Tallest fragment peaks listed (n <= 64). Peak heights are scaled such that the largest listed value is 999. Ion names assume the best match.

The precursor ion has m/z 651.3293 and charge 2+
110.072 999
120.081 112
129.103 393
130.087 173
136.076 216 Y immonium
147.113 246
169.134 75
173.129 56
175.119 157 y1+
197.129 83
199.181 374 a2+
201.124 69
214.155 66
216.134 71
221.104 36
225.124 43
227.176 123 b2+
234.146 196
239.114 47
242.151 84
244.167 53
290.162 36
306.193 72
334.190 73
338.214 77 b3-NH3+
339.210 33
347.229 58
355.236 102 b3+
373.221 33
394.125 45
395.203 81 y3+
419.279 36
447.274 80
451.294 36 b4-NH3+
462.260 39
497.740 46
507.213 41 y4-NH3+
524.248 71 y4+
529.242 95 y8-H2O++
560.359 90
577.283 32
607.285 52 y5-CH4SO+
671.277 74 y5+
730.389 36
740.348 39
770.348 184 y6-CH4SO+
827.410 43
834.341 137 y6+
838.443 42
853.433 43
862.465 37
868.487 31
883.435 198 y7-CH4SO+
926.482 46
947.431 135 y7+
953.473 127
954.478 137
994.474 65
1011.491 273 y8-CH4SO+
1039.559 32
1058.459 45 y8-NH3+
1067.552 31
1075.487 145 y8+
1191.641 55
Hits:
1) IIQLYM(ox)EGYR: 0.99
Modified residues: oxidation on M6
Chemical formula: C59H92N14O17S
Matched intensity: 38%
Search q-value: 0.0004
Residues whose order the peaks leave open: G8-Y9

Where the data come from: Protease: trypsin. Fragmentation = HCD.